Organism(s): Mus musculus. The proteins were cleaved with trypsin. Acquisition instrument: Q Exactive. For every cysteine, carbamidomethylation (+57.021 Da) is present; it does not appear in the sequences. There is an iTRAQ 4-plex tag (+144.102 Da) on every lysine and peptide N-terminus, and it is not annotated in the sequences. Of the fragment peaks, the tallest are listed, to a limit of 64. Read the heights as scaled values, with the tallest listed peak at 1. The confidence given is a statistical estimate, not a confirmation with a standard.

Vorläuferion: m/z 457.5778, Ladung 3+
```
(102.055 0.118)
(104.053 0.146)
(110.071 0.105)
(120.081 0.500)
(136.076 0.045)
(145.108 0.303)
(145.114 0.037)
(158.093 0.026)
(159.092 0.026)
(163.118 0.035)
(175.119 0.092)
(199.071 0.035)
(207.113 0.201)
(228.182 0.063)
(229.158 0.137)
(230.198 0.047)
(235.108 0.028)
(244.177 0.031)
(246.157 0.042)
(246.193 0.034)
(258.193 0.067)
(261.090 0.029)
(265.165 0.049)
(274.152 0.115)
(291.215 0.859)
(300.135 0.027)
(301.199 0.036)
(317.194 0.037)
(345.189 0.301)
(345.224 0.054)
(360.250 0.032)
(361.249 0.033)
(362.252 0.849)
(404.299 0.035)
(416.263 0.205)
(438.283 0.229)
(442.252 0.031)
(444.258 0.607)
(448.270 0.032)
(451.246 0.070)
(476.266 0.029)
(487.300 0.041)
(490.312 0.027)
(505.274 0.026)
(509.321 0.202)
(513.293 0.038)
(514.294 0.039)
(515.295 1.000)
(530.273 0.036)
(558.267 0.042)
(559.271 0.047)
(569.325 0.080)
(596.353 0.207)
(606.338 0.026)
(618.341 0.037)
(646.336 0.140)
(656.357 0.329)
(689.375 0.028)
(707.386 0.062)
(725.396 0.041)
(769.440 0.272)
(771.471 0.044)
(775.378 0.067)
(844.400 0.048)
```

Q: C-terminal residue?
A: Residue: lysine (K).

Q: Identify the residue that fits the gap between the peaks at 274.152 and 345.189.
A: Delta = 71.037; match: alanine (A) (residue mass 71.037).

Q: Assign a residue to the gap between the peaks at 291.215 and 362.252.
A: That is a gap of 71.037, so it matches alanine (A) (residue mass 71.037).

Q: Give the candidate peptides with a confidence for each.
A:
- EAVAMESFAK (secure)

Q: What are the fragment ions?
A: b4 515.295; y1 291.215; y2 362.252; b3 444.258; imm F 120.081; tag ion 145.108; b2 345.189; y4 596.353; a3 416.263; y3 509.321; internal SF-CO 207.113; imm M 104.053; b5 646.336; imm E 102.055; b1 274.152; b6 775.378; y5-H2O 707.386; y2-NH3 345.224; b7-H2O 844.400; a1 246.157; a4 487.300; y5 725.396; a2 317.194; a5 618.341; internal ME 261.090; internal SF 235.108